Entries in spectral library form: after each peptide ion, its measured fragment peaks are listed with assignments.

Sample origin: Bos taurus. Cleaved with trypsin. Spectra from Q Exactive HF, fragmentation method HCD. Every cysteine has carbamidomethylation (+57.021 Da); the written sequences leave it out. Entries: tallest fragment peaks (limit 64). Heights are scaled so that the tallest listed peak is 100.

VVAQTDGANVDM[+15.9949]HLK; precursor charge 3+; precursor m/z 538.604
<pre>
mz 110.071 intens 15 immonium H
mz 120.081 intens 8
mz 129.102 intens 24 y(1)-H2O
mz 130.086 intens 8 y(1)-NH3
mz 147.113 intens 21 y(1)
mz 149.046 intens 8
mz 155.081 intens 8
mz 169.133 intens 7
mz 171.076 intens 6
mz 171.112 intens 7
mz 171.149 intens 100 a(2)
mz 173.129 intens 13
mz 175.119 intens 21
mz 183.077 intens 20
mz 183.112 intens 7
mz 185.165 intens 32
mz 189.086 intens 6
mz 197.129 intens 6
mz 199.144 intens 39 b(2)
mz 200.103 intens 39
mz 201.124 intens 9
mz 213.159 intens 9
mz 217.081 intens 10
mz 237.123 intens 16
mz 244.164 intens 7
mz 260.198 intens 9 y(2)
mz 274.105 intens 6 int(TDG)
mz 281.051 intens 13
mz 282.051 intens 8
mz 283.049 intens 19
mz 299.062 intens 11
mz 301.060 intens 17
mz 315.203 intens 13
mz 385.134 intens 6
mz 397.258 intens 6 y(3)
mz 406.715 intens 11
mz 417.034 intens 15
mz 544.295 intens 11 y(4)
mz 595.327 intens 8
mz 608.784 intens 7 y(11)^2
mz 616.299 intens 10
mz 619.341 intens 6
mz 631.340 intens 17
mz 659.316 intens 21 y(5)
mz 664.300 intens 8 y(12)-NH3^2
mz 673.310 intens 8
mz 715.370 intens 8
mz 758.388 intens 11 y(6)
mz 759.380 intens 6
mz 792.376 intens 10
mz 804.358 intens 14
mz 808.431 intens 8 y(7)-CH4SO
mz 812.425 intens 16
mz 863.410 intens 23
mz 872.430 intens 14 y(7)
mz 878.378 intens 8
mz 936.490 intens 9 y(9)-CH4SO
mz 964.383 intens 13
mz 1000.482 intens 15 y(9)
mz 1051.508 intens 8
mz 1052.524 intens 6
mz 1115.511 intens 11 y(10)
mz 1152.556 intens 12
mz 1216.564 intens 19 y(11)
</pre>
Match confidence: 99%